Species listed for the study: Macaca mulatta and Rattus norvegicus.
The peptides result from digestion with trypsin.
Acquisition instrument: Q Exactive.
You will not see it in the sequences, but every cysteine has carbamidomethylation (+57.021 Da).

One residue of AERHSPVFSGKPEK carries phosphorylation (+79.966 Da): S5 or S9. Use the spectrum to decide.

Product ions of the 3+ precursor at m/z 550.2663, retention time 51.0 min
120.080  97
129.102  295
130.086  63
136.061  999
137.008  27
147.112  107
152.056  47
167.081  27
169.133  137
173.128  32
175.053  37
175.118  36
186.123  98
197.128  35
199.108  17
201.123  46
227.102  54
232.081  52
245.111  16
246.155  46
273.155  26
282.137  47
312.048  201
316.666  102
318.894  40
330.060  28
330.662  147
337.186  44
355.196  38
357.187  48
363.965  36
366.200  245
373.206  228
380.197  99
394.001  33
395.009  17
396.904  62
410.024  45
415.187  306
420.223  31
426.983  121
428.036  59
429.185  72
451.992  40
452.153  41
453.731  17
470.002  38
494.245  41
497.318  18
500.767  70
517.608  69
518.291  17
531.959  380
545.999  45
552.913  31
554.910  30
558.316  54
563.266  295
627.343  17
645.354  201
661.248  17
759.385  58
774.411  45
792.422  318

Take b7++ at 429.185, y6 at 645.354 and y7 at 792.422: this evidence fits S5 and not S9. S5 carries the modification: AERHS(+79.97)PVFSGKPEK.

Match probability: 0.99
Assignments:
m/z 792.422: y7
m/z 129.102: y1-H2O
m/z 563.266: b5-H3PO4
m/z 373.206: y3
m/z 645.354: y6
m/z 330.662: b6-H3PO4++
m/z 147.112: y1
m/z 380.197: b7-H3PO4++
m/z 120.080: F immonium
m/z 429.185: b7++
m/z 517.608: parent-H3PO4+++
m/z 130.086: y1-NH3
m/z 759.385: b7-H3PO4
m/z 357.187: b3
m/z 282.137: b5-H3PO4++
m/z 774.411: y7-H2O
m/z 494.245: b4
m/z 355.196: y3-H2O
m/z 420.223: internal FSGK
m/z 273.155: internal SGK
m/z 627.343: y6-H2O
m/z 453.731: b8-H3PO4++
m/z 661.248: b5